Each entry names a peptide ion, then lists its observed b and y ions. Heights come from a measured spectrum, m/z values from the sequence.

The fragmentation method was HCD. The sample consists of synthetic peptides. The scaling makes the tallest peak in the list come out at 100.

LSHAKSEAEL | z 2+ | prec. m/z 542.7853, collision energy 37
```
[132.102,100] <y1>
[201.123,20] <b2>
[338.182,70] <b3>
[409.219,56] <b4>
[442.727,37] <y8^2+>
[477.238,20] <b9^2+>
[486.243,18] <y9^2+>
[537.314,21] <b5>
[676.351,17] <y6>
[747.388,31] <y7>
[753.389,43] <b7>
[824.426,29] <b8>
[884.447,15] <y8>
[953.469,22] <b9>
```

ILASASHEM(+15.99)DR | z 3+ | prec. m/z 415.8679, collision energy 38
```
[175.119,100] <y1>
[227.175,28] <b2>
[290.146,18] <y2>
[352.145,58] <y5^2+>
[395.661,39] <y6^2+>
[431.180,17] <y7^2+>
[437.181,23] <y3>
[474.696,25] <y8^2+>
[510.214,13] <y9^2+>
[566.224,51] <y4>
[703.283,28] <y5>
[790.315,25] <y6>
[861.352,10] <y7>
[948.384,8] <y8>
[956.451,5] <b9>
[1019.421,1] <y9>
```

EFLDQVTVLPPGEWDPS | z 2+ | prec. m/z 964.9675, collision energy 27
```
[203.103,29] <y2>
[277.118,1] <b2>
[318.130,4] <y3>
[633.288,2] <b5>
[732.356,7] <b6>
[787.326,3] <y7>
[833.404,3] <b7>
[884.378,100] <y8>
[932.472,11] <b8>
[997.463,16] <y9>
[1045.556,12] <b9>
[1197.579,1] <y11>
```

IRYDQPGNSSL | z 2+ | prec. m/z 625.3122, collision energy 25
```
[132.102,8] <y1>
[219.134,24] <y2>
[270.192,5] <b2>
[306.166,8] <y3>
[338.674,1] <b5^2+>
[387.201,2] <b6^2+>
[415.711,2] <b7^2+>
[420.209,2] <y4>
[433.256,1] <b3>
[472.733,15] <b8^2+>
[477.230,1] <y5>
[516.249,31] <b9^2+>
[548.283,15] <b4>
[559.765,8] <b10^2+>
[574.283,64] <y6>
[676.341,100] <b5>
[702.342,2] <y7>
[773.394,2] <b6>
[830.416,12] <b7>
[944.458,27] <b8>
[980.432,2] <y9>
[1031.490,22] <b9>
[1118.522,8] <b10>
[1136.533,1] <y10>
```

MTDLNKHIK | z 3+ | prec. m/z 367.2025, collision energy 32
```
[147.113,100] <y1>
[199.132,4] <y3^2+>
[233.095,8] <b2>
[260.197,44] <y2>
[320.200,10] <y5^2+>
[376.742,20] <y6^2+>
[397.256,60] <y3>
[434.256,24] <y7^2+>
[484.780,14] <y8^2+>
[525.351,15] <y4>
[639.394,37] <y5>
[752.478,21] <y6>
[867.505,10] <y7>
```

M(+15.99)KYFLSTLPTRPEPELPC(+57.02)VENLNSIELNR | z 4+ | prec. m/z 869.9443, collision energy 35
```
[175.119,79] <y1>
[266.148,19] <y4^2+>
[276.138,53] <b2>
[289.162,21] <y2>
[402.246,39] <y3>
[439.201,46] <b3>
[531.289,51] <y4>
[586.269,19] <b4>
[644.373,38] <y5>
[699.353,29] <b5>
[731.405,64] <y6>
[779.388,17] <y13^2+>
[786.385,10] <b6>
[790.911,11] <b13^2+>
[845.448,100] <y7>
[887.433,10] <b7>
[903.958,38] <b15^2+>
[958.532,32] <y8>
[960.500,40] <b16^2+>
[1000.517,25] <b8>
[1072.575,52] <y9>
[1201.617,41] <y10>
[1300.686,23] <y11>
```

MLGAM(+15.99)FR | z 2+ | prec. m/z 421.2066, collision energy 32
```
[175.119,10] <y1>
[245.132,11] <b2>
[299.144,1] <y5^2+>
[302.153,4] <b3>
[322.187,6] <y2>
[355.686,3] <y6^2+>
[469.223,5] <y3>
[540.260,7] <y4>
[597.281,100] <y5>
[710.365,26] <y6>
```

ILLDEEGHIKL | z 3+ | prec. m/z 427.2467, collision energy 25
```
[132.102,39] <y1>
[227.175,30] <b2>
[260.197,13] <y2>
[373.281,4] <y3>
[413.227,7] <y7^2+>
[470.740,19] <y8^2+>
[510.340,2] <y4>
[527.282,100] <y9^2+>
[567.361,7] <y5>
[583.824,41] <y10^2+>
[584.329,19] <b5>
[696.404,7] <y6>
[825.446,16] <y7>
[907.452,3] <b8>
[940.473,36] <y8>
[1053.557,4] <y9>
```